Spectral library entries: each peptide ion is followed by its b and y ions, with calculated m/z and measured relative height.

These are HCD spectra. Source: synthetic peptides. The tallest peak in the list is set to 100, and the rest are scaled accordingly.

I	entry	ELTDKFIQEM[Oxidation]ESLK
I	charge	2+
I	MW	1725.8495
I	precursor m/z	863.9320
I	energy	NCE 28
147.113 [28][y1]  243.134 [28][b2]  260.197 [15][y2]
344.182 [8][b3]  347.229 [31][y3]  459.209 [18][b4]
476.271 [15][y4]  587.304 [26][b5]  623.307 [21][y5]
626.300 [3][b10++]  634.831 [44][y10++]  692.345 [31][y11++]
734.372 [62][b6]  742.869 [74][y12++]  752.349 [38][y6]
790.879 [3][b13++]  799.411 [33][y13++]  847.456 [41][b7]
880.408 [74][y7]  975.515 [15][b8]  993.492 [85][y8]
1104.557 [8][b9]  1140.561 [100][y9]  1251.593 [3][b10]
1268.656 [18][y10]  1380.635 [3][b11]  1383.682 [10][y11]
1484.730 [8][y12]  1580.751 [3][b13]

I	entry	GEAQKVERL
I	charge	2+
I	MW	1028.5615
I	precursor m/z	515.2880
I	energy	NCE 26
187.071 [33][b2]  417.246 [17][y3]  422.256 [100][y7++]
449.741 [33][b8++]  516.314 [50][y4]  644.409 [33][y5]

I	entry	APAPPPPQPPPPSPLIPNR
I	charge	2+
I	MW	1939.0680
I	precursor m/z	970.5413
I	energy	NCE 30
169.097 [3][b2]  240.134 [1][b3]  337.187 [4][b4]
386.215 [5][y3]  434.240 [3][b5]  531.293 [2][b6]
592.843 [6][y11++]  709.436 [2][y6]  753.925 [40][y14++]
756.404 [6][b8]  802.451 [30][y15++]  850.978 [100][y16++]
886.496 [8][y17++]  990.573 [1][y9]  1087.626 [4][y10]
1184.679 [20][y11]  1409.790 [5][y13]  1506.843 [8][y14]
1554.868 [1][b16]  1603.896 [8][y15]

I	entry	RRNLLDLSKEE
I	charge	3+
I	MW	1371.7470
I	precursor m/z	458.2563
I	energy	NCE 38
148.060 [21][y1]  157.108 [2][b2++]  214.130 [4][b3++]
270.672 [3][b4++]  327.214 [3][b5++]  384.727 [100][b6++]
405.198 [2][y3]  441.269 [11][b7++]  484.785 [18][b8++]
492.230 [1][y4]  548.833 [22][b9++]  613.354 [1][b10++]
768.448 [2][b6]

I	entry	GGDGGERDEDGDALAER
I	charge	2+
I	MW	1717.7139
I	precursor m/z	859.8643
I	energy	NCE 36
115.050 [2][b2]  175.119 [65][y1]  230.077 [7][b3]
287.099 [5][b4]  304.162 [7][y2]  375.199 [13][y3]
437.170 [17][b9++]  488.283 [7][y4]  559.320 [91][y5]
580.708 [8][b12++]  623.787 [10][y11++]  629.264 [8][b7]
731.368 [59][y7]  744.291 [12][b8]  745.329 [100][y14++]
846.395 [18][y8]  873.333 [4][b9]  975.438 [20][y9]
988.360 [44][b10]  1045.382 [4][b11]  1090.465 [21][y10]
1160.409 [56][b12]  1231.446 [23][b13]  1344.530 [8][b14]
1415.567 [7][b15]  1544.609 [7][b16]

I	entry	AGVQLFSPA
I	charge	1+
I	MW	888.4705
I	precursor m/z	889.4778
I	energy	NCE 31
187.108 [88][y2]  228.134 [95][b3]  274.140 [30][y3]
356.193 [100][b4]  469.277 [83][b5]  616.345 [31][b6]
703.377 [26][b7]

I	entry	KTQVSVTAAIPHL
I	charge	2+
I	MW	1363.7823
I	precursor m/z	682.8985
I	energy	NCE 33
132.102 [25][y1]  230.150 [4][b2]  269.161 [33][y2]
322.192 [1][b6++]  358.208 [3][b3]  366.214 [100][y3]
408.235 [1][b8++]  443.753 [3][b9++]  457.277 [5][b4]
479.298 [5][y4]  544.309 [2][b5]  617.351 [3][b12++]
621.372 [2][y6]  643.377 [4][b6]  722.420 [4][y7]
744.425 [2][b7]  815.462 [4][b8]  886.499 [14][b9]
908.520 [5][y9]  999.583 [13][b10]  1007.588 [2][y10]
1236.695 [2][y12]

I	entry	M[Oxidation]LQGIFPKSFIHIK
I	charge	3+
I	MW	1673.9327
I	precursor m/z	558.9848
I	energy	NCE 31
147.113 [36][y1]  260.197 [36][y2]  261.127 [34][b2]
389.185 [20][b3]  397.256 [18][y3]  436.771 [14][y7++]
485.298 [68][y8++]  510.340 [5][y4]  558.832 [91][y9++]
615.374 [5][y10++]  639.849 [18][b11++]  643.885 [93][y11++]
657.408 [14][y5]  706.359 [4][b6]  707.914 [100][y12++]
744.440 [66][y6]  764.456 [41][y13++]  872.535 [21][y7]
969.588 [62][y8]  1018.539 [5][b9]  1116.656 [18][y9]
1278.692 [5][b11]

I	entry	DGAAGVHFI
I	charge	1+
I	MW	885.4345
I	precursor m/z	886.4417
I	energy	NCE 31
244.093 [9][b3]  279.170 [12][y2]  315.130 [4][b4]
372.151 [26][b5]  416.229 [100][y3]  471.220 [21][b6]
515.298 [7][y4]  572.319 [11][y5]  608.279 [91][b7]
643.356 [6][y6]  714.393 [3][y7]  755.347 [38][b8]
771.415 [11][y8]

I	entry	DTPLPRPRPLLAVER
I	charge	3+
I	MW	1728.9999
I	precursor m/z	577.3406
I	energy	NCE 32
175.119 [100][y1]  217.082 [25][b2]  467.267 [37][b8++]
525.825 [25][y9++]  572.335 [12][b10++]  587.351 [12][y5]
652.401 [37][y11++]  664.396 [12][b12++]  700.435 [50][y6]
713.930 [25][b13++]  757.470 [62][y13++]  778.451 [87][b14++]
797.488 [50][y7]

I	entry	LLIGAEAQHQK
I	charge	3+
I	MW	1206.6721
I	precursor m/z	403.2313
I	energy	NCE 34
147.113 [27][y1]  227.175 [38][b2]  275.171 [18][y2]
306.167 [3][y5++]  370.688 [5][y6++]  406.206 [9][y7++]
412.230 [47][y3]  434.717 [30][y8++]  491.259 [9][y9++]
540.289 [13][y4]  611.326 [47][y5]  740.369 [32][y6]
811.406 [17][y7]  868.427 [100][y8]

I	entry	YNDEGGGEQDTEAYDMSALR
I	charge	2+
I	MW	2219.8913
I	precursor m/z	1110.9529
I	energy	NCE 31
175.119 [33][y1]  278.114 [38][b2]  288.203 [15][y2]
359.240 [22][y3]  393.140 [49][b3]  446.272 [42][y4]
522.183 [11][b4]  577.313 [94][y5]  579.205 [4][b5]
692.340 [77][y6]  822.290 [6][b8]  855.403 [78][y7]
926.440 [100][y8]  950.349 [6][b9]  1055.483 [54][y9]
1065.376 [4][b10]  1156.530 [99][y10]  1166.423 [4][b11]
1271.557 [97][y11]  1399.616 [69][y12]  1528.658 [29][y13]
1585.680 [49][y14]  1642.701 [41][y15]  1699.723 [88][y16]
1828.765 [14][y17]  1943.792 [7][y18]